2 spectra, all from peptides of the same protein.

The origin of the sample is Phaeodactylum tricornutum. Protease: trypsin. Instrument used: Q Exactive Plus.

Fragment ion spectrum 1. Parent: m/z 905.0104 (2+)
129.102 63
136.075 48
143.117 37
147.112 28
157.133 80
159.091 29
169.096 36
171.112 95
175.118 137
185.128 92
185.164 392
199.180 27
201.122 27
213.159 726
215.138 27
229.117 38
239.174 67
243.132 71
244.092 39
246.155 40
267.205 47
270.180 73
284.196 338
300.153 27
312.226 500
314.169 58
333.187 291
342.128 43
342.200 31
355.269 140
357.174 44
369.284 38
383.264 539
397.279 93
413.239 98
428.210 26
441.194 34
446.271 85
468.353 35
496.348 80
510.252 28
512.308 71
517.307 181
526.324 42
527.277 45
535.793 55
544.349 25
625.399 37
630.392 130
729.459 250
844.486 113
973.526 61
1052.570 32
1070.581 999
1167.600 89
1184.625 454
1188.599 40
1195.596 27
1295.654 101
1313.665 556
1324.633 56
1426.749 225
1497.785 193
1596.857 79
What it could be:
1. VIVAIENPEDVIAISAR 99%
Annotation: y1 (175.118), y2 (246.155), y3 (333.187), y4 (446.271), y5 (517.307), y6 (630.392), y7 (729.459), y8 (844.486), y9 (973.526), y10 (1070.581), y10^2 (535.793), y11 (1184.625), y12 (1313.665), y13 (1426.749), y14 (1497.785), y15 (1596.857), b2 (213.159), b3 (312.226), b4 (383.264), b5 (496.348), y10-H2O (1052.570), y10-NH3^2 (527.277), y11-NH3 (1167.600), y12-H2O (1295.654), a2 (185.164), a4 (355.269), a5 (468.353), VA-CO internal (143.117), AI-CO internal (157.133), VA internal (171.112), AI internal (185.128), IS internal (201.122), IE-CO internal (215.138), IE internal (243.132), EN internal (244.092), IVA internal (284.196), AIE internal (314.169), PED internal (342.128), IEN internal (357.174), IVAI internal (397.279), VAIE internal (413.239), AIEN internal (428.210), PEDV internal (441.194)

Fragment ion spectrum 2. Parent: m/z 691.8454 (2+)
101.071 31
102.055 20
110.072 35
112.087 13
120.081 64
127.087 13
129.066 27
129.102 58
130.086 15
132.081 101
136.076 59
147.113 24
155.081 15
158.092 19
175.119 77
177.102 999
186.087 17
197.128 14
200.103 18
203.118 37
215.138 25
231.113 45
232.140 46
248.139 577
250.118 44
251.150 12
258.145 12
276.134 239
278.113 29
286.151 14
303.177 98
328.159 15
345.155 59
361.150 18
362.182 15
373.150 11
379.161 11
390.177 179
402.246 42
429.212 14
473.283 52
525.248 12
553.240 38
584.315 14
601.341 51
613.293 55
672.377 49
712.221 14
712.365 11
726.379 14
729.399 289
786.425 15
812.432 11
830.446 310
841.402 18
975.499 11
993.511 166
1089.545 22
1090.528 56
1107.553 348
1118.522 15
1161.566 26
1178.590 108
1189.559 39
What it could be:
1. [+57.0215]-FANYTGAQAVAGR 85%
Annotation: y1 (175.119), y2 (232.140), y3 (303.177), y4 (402.246), y5 (473.283), y6 (601.341), y7 (672.377), y8 (729.399), y9 (830.446), y10 (993.511), y11 (1107.553), y12 (1178.590), b2 (276.134), b3 (390.177), b4 (553.240), y1-NH3 (158.092), y3-NH3 (286.151), y6-NH3 (584.315), y9-H2O (812.432), y10-H2O (975.499), y11-H2O (1089.545), y11-NH3 (1090.528), y12-NH3 (1161.566), b3-NH3 (373.150), a1 (177.102), a2 (248.139), a3 (362.182), a4 (525.248), GA internal (129.066), AN internal (186.087), AQ internal (200.103), NY-CO internal (250.118), NY internal (278.113), GAQA internal (328.159), NYT-H2O internal (361.150), NYT internal (379.161), imm. Q (101.071), imm. R-NH3 (112.087), imm. F (120.081), imm. Y (136.076)

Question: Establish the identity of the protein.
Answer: 40S ribosomal protein SA (PTTT1_LOCUS25062, A0A8J9T479).

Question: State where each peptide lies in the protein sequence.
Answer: VIVAIENPEDVIAISAR (67-83), FANYTGAQAVAGR (93-105).

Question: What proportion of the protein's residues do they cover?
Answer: 14% of the protein: 30 of 220 residues.